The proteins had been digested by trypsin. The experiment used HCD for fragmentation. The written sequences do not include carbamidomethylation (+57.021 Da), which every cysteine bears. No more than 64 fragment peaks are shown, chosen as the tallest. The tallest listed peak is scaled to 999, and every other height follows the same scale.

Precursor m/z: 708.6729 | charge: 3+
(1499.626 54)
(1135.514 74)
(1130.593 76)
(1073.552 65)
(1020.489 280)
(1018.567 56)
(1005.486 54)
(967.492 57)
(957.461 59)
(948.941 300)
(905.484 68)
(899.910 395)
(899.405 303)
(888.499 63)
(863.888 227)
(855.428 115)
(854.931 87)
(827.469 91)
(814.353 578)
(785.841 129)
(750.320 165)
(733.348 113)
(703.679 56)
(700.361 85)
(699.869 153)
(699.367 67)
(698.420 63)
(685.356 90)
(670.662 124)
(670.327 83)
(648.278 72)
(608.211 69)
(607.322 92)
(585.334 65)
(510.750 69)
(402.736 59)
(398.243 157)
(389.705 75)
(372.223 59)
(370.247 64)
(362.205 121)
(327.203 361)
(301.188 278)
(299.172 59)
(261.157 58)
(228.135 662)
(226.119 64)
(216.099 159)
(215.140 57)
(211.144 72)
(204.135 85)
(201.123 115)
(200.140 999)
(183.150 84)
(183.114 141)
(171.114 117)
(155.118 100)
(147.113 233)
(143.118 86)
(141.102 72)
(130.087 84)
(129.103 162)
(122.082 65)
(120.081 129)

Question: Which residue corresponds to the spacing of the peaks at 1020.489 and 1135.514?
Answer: A difference of 115.025 is observed; it matches aspartate (D), residue mass 115.027.

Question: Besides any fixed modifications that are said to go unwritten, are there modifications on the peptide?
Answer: No.

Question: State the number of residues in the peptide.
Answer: Residue count: 20.

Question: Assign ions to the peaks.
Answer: 147.113 is y1+ | 362.205 is y3+ | 1020.489 is y9+ | 510.750 is y9++ | 1135.514 is y10+ | 648.278 is y11++ | 1499.626 is y13+ | 750.320 is y13++ | 785.841 is y14++ | 814.353 is y15++ | 863.888 is y16++ | 899.405 is y17++ | 948.941 is y18++ | 1005.486 is y19++ | 228.135 is b2+ | 327.203 is b3+ | 398.243 is b4+ | 129.103 is y1-H2O+ | 130.087 is y1-NH3+ | 200.140 is a2+ | 370.247 is a4+ | 143.118 is int(VA-CO) | 171.114 is int(VA) | 216.099 is int(NT) | 299.172 is int(AVGA) | 120.081 is immonium F | 899.910 is y17++ M+1

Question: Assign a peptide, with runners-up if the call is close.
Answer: NIVAVGAGFCDGLRCGDNTK
Conf.: secure, 99%

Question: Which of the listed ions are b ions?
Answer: b2, b3 and b4.